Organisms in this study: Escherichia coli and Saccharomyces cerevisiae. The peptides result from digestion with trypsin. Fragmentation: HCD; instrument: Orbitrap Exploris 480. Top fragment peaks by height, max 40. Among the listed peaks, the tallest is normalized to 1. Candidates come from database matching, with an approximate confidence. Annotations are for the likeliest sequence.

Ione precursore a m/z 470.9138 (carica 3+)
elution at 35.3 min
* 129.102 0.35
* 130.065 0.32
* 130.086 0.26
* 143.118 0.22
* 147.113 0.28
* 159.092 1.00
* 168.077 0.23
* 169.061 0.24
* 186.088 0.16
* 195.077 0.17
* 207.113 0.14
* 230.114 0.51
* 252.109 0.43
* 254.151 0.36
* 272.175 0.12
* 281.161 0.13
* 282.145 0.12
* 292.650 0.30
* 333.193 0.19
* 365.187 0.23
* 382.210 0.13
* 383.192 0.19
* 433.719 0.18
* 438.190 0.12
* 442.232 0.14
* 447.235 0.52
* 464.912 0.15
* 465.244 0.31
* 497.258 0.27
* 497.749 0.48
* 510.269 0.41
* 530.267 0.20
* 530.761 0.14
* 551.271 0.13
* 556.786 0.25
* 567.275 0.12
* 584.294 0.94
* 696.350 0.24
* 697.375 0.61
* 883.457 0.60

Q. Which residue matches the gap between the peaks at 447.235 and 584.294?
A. Subtraction gives 137.059, which matches the residue mass of histidine (H) (137.059).

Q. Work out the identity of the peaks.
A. 147.113 -> y1; 333.193 -> y2; 447.235 -> y3; 584.294 -> y4; 292.650 -> y4++; 697.375 -> y5; 883.457 -> y6; 442.232 -> y6++; 556.786 -> y8++; 186.088 -> b2; 129.102 -> y1-H2O; 130.086 -> y1-NH3; 433.719 -> y6-NH3++; 497.749 -> y7-NH3++; 168.077 -> b2-H2O; 169.061 -> b2-NH3; 281.161 -> b3-H2O; 282.145 -> b3-NH3; 382.210 -> b4-H2O; 383.192 -> b4-NH3; 510.269 -> b5-H2O; 696.350 -> b6-H2O; 464.912 -> parent-H2O+++; 230.114 -> int. TQ; 252.109 -> int. HN; 438.190 -> int. HNW; 551.271 -> int. WIHN; 159.092 -> imm W

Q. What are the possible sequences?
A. QGITQWIHNWK
ID confidence: very strong

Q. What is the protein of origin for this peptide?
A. Ribonuclease HI (rnhA, P0A7Y6, Escherichia coli), residues 76 to 86.

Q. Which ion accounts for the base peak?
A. m/z 159.092 = imm W; the immonium ion of tryptophan.

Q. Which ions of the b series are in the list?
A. b2.